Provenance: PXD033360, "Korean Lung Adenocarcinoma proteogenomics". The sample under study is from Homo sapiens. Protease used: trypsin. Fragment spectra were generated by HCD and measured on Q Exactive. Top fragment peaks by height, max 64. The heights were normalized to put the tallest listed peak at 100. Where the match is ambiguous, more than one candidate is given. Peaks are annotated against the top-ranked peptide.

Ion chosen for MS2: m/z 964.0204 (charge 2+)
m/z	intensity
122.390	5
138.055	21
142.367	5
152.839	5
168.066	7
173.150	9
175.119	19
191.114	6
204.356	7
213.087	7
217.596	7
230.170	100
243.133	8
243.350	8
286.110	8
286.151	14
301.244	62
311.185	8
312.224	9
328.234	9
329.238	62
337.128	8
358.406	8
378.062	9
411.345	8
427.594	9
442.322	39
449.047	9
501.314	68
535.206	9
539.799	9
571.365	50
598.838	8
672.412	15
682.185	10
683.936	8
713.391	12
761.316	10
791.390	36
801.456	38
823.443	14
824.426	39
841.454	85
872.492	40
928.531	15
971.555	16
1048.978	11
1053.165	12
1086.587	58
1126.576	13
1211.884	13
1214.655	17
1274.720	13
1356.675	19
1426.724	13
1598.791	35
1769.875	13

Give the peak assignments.
175.119 y1 +R | 501.314 y4 +VVQ | 713.391 y6 +PD | 841.454 y7 +Q | 1126.576 y10 +AVD | 1356.675 y12 +TE | 1598.791 y14 +LE | 329.238 b1 +(tmt)-V | 442.322 b2 +L | 571.365 b3 +E | 672.412 b4 +T | 801.456 b5 +E | 872.492 b6 +A | 971.555 b7 +V | 1086.587 b8 +D | 1214.655 b9 +Q | 1426.724 b11 +PD | 286.151 y2-NH3 | 823.443 y7-H2O | 824.426 y7-NH3 | 791.390 y14-NH3++ | 301.244 a1 | 213.087 int. PD | 243.133 int. LE | 230.170 intact tag

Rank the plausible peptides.
(tmt)-VLETEAVDQPDVVQR
Estimated confidence: high, 99%

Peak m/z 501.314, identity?
The peak at m/z 501.314 is the ion y4, which here means the last 4 residues (VVQR), charge 1+.